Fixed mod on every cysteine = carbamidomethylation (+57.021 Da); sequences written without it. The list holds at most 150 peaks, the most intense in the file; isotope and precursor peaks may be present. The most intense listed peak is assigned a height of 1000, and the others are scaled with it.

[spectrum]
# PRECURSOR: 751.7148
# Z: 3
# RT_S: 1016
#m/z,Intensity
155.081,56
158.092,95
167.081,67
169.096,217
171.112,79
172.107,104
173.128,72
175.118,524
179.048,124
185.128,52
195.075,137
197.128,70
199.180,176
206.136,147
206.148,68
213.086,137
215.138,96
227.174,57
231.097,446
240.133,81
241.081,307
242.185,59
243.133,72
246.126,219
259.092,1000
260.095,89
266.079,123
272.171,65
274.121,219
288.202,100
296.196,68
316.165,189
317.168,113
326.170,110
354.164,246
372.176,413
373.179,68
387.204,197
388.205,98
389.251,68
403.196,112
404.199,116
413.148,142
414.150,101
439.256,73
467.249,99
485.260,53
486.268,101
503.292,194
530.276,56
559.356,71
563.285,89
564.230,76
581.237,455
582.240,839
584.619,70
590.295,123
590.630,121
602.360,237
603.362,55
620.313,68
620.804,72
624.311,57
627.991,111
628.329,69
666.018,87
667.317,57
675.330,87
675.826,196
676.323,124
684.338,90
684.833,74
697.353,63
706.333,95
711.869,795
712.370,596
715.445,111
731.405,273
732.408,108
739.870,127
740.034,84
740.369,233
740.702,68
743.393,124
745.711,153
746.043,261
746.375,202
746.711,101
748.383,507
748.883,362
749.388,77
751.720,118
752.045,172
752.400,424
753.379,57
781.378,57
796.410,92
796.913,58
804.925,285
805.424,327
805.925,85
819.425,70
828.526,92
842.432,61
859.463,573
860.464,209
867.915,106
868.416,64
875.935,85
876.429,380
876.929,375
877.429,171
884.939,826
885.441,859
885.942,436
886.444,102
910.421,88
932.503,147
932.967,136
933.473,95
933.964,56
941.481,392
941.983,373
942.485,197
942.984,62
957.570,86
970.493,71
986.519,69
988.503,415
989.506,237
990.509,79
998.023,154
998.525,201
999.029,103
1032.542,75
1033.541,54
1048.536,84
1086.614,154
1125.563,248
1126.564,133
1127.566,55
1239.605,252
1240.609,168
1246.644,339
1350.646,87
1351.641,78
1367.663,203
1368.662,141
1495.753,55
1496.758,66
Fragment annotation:
* 175.118 = y(1)
* 288.202 = y(2)
* 389.251 = y(3)
* 503.292 = y(4)
* 602.360 = y(5)
* 731.405 = y(6)
* 859.463 = y(7)
* 988.503 = y(8)
* 1125.563 = y(9)
* 563.285 = y(9)^2+
* 1239.605 = y(10)
* 1367.663 = y(11)
* 684.338 = y(11)^2+
* 1495.753 = y(12)
* 748.383 = y(12)^2+
* 804.925 = y(13)^2+
* 884.939 = y(14)^2+
* 941.481 = y(15)^2+
* 627.991 = y(15)^3+
* 998.023 = y(16)^2+
* 259.092 = b(2)
* 372.176 = b(3)
* 485.260 = b(4)
* 158.092 = y(1)-NH3
* 486.268 = y(4)-NH3
* 842.432 = y(7)-NH3
* 970.493 = y(8)-H2O
* 1350.646 = y(11)-NH3
* 675.330 = y(11)-H2O^2+
* 675.826 = y(11)-NH3^2+
* 739.870 = y(12)-NH3^2+
* 796.410 = y(13)-NH3^2+
* 876.429 = y(14)-NH3^2+
* 932.967 = y(15)-NH3^2+
* 241.081 = b(2)-H2O
* 354.164 = b(3)-H2O
* 467.249 = b(4)-H2O
* 740.369 = b(6)-H2O
* 624.311 = b(10)-H2O^2+
* 231.097 = a(2)
* 745.711 = parent-H2O^3+
* 746.043 = parent-NH3^3+
* 197.128 = TL-H2O internal
* 199.180 = LL-CO internal
* 215.138 = TL internal
* 227.174 = LL internal
* 242.185 = LK internal
* 243.133 = EL internal
* 246.126 = LC-CO internal
* 274.121 = LC internal
* 387.204 = LLC internal
* 530.276 = CLKQ internal
* 260.095 = b(2) iso1
* 373.179 = b(3) iso1
* 388.205 = LLC internal iso1
* 603.362 = y(5) iso1
* 628.329 = y(15)^3+ iso1
* 676.323 = y(11)-NH3^2+ iso1
* 684.833 = y(11)^2+ iso1
* 732.408 = y(6) iso1
* 746.375 = parent-NH3^3+ iso1
* 746.711 = parent-NH3^3+ iso2
* 748.883 = y(12)^2+ iso1
* 749.388 = y(12)^2+ iso2
* 796.913 = y(13)-NH3^2+ iso1
* 805.424 = y(13)^2+ iso1
* 805.925 = y(13)^2+ iso2
* 860.464 = y(7) iso1
* 876.929 = y(14)-NH3^2+ iso1
* 877.429 = y(14)-NH3^2+ iso2
* 885.441 = y(14)^2+ iso1
* 885.942 = y(14)^2+ iso2
* 886.444 = y(14)^2+ iso3
* 933.473 = y(15)-NH3^2+ iso1
* 941.983 = y(15)^2+ iso1
* 942.485 = y(15)^2+ iso2
* 942.984 = y(15)^2+ iso3
* 989.506 = y(8) iso1
* 990.509 = y(8) iso2
* 998.525 = y(16)^2+ iso1
* 999.029 = y(16)^2+ iso2
* 1126.564 = y(9) iso1
* 1127.566 = y(9) iso2
* 1240.609 = y(10) iso1
* 1351.641 = y(11)-NH3 iso1
* 1368.662 = y(11) iso1
* 1496.758 = y(12) iso1
Proposed sequence: EELLCLKQNHEQEVNTLR
How sure: 50%
Close rivals: EELICLKQNHEQEVNTLR - 50%
Measured neutral mass: 2252.123 Da

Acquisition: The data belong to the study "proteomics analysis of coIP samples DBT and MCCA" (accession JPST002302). In terms of species, the sample is from Mus musculus. Sample conditions: genotype: wild type; treatment: anti-MCCA antibody pull-down. The protease here was trypsin. Fragmentation: HCD; instrument: Q Exactive.